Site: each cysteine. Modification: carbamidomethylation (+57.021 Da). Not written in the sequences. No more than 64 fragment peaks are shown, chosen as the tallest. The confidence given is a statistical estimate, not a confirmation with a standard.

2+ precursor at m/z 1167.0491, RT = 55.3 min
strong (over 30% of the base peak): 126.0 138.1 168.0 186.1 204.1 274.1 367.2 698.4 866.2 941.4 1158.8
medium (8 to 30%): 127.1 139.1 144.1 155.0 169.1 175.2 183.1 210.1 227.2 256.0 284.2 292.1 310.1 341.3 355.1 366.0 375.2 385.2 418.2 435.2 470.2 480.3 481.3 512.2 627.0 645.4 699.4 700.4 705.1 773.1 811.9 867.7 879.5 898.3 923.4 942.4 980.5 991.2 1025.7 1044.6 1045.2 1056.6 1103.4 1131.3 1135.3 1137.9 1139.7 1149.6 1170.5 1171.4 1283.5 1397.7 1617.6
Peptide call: GPETLFAGYNLNDNEWHTVR
Certainty: near certain, 99%
Close rivals: none close
PTMs: none; Elemental formula: C104H149N29O33; Monoisotopic mass: 2332.0873 Da; Share of listed intensity explained: 36%; Protein: Neurexin-1 (NRXN1, Q9ULB1); Location: 794-813
Annotated peaks: b2 = 155.0; y1 = 175.2; y2 = 274.1; b3 = 284.2; b4-H2O = 367.2; y3 = 375.2; b4 = 385.2; a5 = 470.2; b5-H2O = 480.3; y4 = 512.2; b6 = 645.4; y5 = 698.4; y7-H2O = 923.4; y7 = 941.4; y7 isotope = 942.4; y17++ = 1025.7; y8 = 1056.6; y9 = 1170.5; y9 isotope = 1171.4; y10 = 1283.5; y11 = 1397.7; y13 = 1617.6

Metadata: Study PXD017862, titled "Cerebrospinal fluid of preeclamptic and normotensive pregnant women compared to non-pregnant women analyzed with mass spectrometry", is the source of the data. Species of origin: Homo sapiens. The study asks whether pregnancy-related proteins in cerebrospinal fluid are associated with preeclampsia. CSF collected at spinal anesthesia from preeclamptic women, normotensive pregnant women and non-pregnant women was compared by label-free proteomics. The sample: material: cerebrospinal fluid; clinical group: preeclampsia. The peptides come from proteins digested with trypsin. Recorded on Orbitrap Fusion Lumos. MS2 resolution: low (0.5 m/z tolerance).